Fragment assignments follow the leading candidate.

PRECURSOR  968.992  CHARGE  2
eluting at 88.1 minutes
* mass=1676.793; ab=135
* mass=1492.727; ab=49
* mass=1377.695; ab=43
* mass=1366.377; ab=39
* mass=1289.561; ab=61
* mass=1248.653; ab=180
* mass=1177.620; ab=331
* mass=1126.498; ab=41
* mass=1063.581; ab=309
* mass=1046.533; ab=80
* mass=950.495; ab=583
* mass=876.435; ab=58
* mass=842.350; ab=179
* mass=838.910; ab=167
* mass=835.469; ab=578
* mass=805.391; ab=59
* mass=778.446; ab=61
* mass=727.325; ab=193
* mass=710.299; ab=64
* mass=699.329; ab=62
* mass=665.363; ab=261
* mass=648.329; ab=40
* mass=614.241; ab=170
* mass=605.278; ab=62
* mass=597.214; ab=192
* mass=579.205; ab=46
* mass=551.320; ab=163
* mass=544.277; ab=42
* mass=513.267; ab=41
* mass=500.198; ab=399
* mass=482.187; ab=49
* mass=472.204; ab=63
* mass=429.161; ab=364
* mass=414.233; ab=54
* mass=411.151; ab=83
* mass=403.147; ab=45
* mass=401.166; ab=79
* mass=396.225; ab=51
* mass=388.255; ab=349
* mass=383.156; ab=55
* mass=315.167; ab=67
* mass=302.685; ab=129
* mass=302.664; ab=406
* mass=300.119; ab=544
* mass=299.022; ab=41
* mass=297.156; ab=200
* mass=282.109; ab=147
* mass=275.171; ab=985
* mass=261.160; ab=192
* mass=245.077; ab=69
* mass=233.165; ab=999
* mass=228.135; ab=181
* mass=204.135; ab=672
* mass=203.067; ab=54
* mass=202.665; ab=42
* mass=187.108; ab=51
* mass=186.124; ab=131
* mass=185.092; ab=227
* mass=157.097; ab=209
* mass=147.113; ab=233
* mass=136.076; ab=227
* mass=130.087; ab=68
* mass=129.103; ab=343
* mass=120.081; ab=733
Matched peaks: 147.113 = y1 | 204.135 = y2 | 275.171 = y3 | 388.255 = y4 | 551.320 = y5 | 665.363 = y6 | 778.446 = y7 | 835.469 = y8 | 950.495 = y9 | 1063.581 = y10 | 1177.620 = y11 | 1248.653 = y12 | 1377.695 = y13 | 1492.727 = y14 | 838.910 = y16++ | 261.160 = b2 | 129.103 = y1-H2O | 130.087 = y1-NH3 | 186.124 = y2-H2O | 187.108 = y2-NH3 | 233.165 = a2 | 157.097 = PS-CO internal | 185.092 = PS internal | 203.067 = SD internal | 228.135 = NL internal | 245.077 = DE internal | 282.109 = PSD-H2O internal | 300.119 = PSD internal | 403.147 = SDEA internal | 429.161 = PSDE internal | 500.198 = PSDEA internal | 614.241 = PSDEAN internal | 120.081 = Imm-F | 136.076 = Imm-Y
Peptide: FIPSDEANLDGLNYIAGK [firm]
Mods: none; Calculated monoisotopic mass: 1935.9578 Da; Cleavages seen: 15 of 17

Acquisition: The sample: organism: mouse gut metagenome; material: faeces. Proteolytic enzyme: trypsin. Fragmentation was carried out by HCD, with Q Exactive HF as the instrument.